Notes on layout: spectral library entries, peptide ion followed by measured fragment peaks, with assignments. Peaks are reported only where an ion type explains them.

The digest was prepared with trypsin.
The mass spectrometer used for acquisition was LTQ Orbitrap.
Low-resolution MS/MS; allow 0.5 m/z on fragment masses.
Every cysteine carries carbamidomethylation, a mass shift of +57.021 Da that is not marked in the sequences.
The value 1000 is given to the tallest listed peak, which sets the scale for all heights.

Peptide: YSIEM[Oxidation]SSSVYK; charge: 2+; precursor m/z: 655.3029
    [646.7, 1000] <parent-H2O++>
    [946.4, 613] <y8>
    [530.3, 420] <y9++>
    [817.5, 398] <y7>
    [1059.5, 349] <y9>
    [670.5, 204] <y6>
    [947.4, 190] <y8 isotope>
    [310.3, 159] <y2>
    [640.1, 154] <b5>
    [346.3, 115] <b3-H2O>
    [1146.6, 113] <y10>
    [493.3, 107] <b4>
    [496.5, 96] <y4>
    [1000.5, 87] <b9>
    [1163.7, 85] <b10>
    [622.3, 79] <b5-H2O>
    [671.5, 78] <y6 isotope>
    [982.5, 77] <b9-H2O>
    [251.0, 66] <b2>
    [583.3, 63] <y5>
    [566.3, 61] <y5-NH3>
    [409.4, 53] <y3>
    [1001.6, 53] <b9 isotope>
    [1164.7, 48] <b10 isotope>
Assignment confidence: secure

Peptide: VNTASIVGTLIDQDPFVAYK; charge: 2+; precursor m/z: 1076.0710
    [1771.0, 1000] <b17>
    [1067.0, 570] <parent-H2O++>
    [1195.7, 555] <y10>
    [1051.7, 429] <b11-H2O>
    [1427.6, 416] <b14>
    [724.6, 371] <y6>
    [381.3, 306] <y3>
    [1842.0, 298] <b18>
    [1466.7, 277] <y13>
    [839.6, 223] <y7>
    [1069.7, 195] <b11>
    [1184.7, 155] <b12>
    [1752.9, 140] <b17-H2O>
    [1565.8, 135] <y14>
    [1312.6, 121] <b13>
    [1070.5, 120] <b11 isotope>
    [1308.7, 118] <y11>
    [1294.8, 116] <b13-H2O>
    [967.6, 101] <y8>
    [1566.7, 57] <y14 isotope>
    [968.4, 51] <y8 isotope>
    [586.2, 50] <b6>
    [1842.9, 44] <b18 isotope>
Assignment confidence: secure

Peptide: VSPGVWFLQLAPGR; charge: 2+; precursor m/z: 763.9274
    [671.1, 1000] <y12++>
    [1198.6, 939] <b11>
    [329.3, 583] <y3>
    [754.8, 368] <parent-H2O++>
    [1127.7, 314] <b10>
    [1199.7, 260] <b11 isotope>
    [400.3, 214] <y4>
    [1087.8, 196] <y9>
    [1128.9, 77] <b10 isotope>
    [1180.7, 49] <b11-H2O>
    [513.3, 35] <y5>
    [901.7, 29] <y8>
Assignment confidence: secure

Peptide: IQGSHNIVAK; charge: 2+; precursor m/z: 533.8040
    [825.5, 1000] <y8>
    [524.7, 861] <parent-H2O++>
    [826.6, 372] <y8 isotope>
    [849.7, 183] <b8>
    [242.3, 171] <b2>
    [413.5, 165] <y8++>
    [477.5, 165] <y9++>
    [920.5, 95] <b9>
    [218.2, 70] <y2>
    [850.6, 48] <b8 isotope>
    [225.1, 39] <b2-NH3>
    [807.6, 35] <y8-H2O>
    [282.2, 32] <b3-NH3>
    [386.3, 28] <b4>
    [523.3, 27] <b5>
Assignment confidence: probable

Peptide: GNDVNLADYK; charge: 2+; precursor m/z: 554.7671
    [546.0, 1000] <parent-H2O++>
    [723.5, 403] <y6>
    [496.3, 173] <y4>
    [425.2, 166] <y3>
    [822.6, 129] <y7>
    [937.4, 126] <y8>
    [386.2, 96] <b4>
    [310.3, 94] <y2>
    [609.4, 65] <y5>
    [684.3, 63] <b7>
    [369.3, 60] <b4-NH3>
    [287.2, 54] <b3>
    [962.5, 53] <b9>
    [469.4, 39] <y8++>
Assignment confidence: secure

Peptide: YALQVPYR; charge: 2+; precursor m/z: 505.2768
    [435.2, 1000] <y3>
    [496.1, 837] <parent-H2O++>
    [534.4, 830] <y4>
    [775.5, 738] <y6>
    [662.3, 578] <y5>
    [575.4, 533] <b5>
    [388.2, 479] <y6++>
    [235.2, 321] <b2>
    [476.2, 312] <b4>
    [207.1, 174] <a2>
    [348.2, 158] <b3>
    [558.4, 86] <b5-NH3>
    [835.4, 46] <b7>
    [477.2, 36] <b4 isotope>
Assignment confidence: secure